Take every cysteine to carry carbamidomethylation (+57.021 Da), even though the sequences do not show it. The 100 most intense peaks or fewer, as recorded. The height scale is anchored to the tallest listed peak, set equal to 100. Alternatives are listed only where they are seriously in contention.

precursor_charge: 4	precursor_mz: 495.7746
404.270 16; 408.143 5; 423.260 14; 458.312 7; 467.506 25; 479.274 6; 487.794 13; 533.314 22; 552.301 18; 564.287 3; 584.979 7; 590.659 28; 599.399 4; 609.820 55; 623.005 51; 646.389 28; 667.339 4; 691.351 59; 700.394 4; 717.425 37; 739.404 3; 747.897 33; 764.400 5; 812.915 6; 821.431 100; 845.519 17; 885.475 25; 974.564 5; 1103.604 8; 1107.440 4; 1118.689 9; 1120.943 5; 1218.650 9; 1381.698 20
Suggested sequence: LPKFIYDEEKALEKTR (almost certain, 99%)
Mass error: -1.8 ppm
Bond coverage: 13 of 15
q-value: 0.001
Neutral mass: 1979.069 Da
Residues whose order the peaks leave open: K14-R16
Peak annotations: y3 at 404.270, internal YDE at 408.143, y7^2+ at 423.260, y15^4+ at 467.506, y8-NH3^2+ at 479.274, y8^2+ at 487.794, y4 at 533.314, y9^2+ at 552.301, y14^3+ at 590.659, b5 at 599.399, y10^2+ at 609.820, y15^3+ at 623.005, y5 at 646.389, y11^2+ at 691.351, y6-NH3 at 700.394, y6 at 717.425, y12^2+ at 747.897, internal PKFIYD at 764.400, y13-NH3^2+ at 812.915, y13^2+ at 821.431, y7 at 845.519, y14^2+ at 885.475, y8 at 974.564, y9 at 1103.604, y10 at 1218.650, y11 at 1381.698

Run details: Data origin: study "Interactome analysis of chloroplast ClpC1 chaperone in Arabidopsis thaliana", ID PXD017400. Sample species: Arabidopsis thaliana. Experimental condition: material: rosette leaf, StrepTactin affinity eluate. The proteins were cleaved with trypsin. The data come from Q Exactive.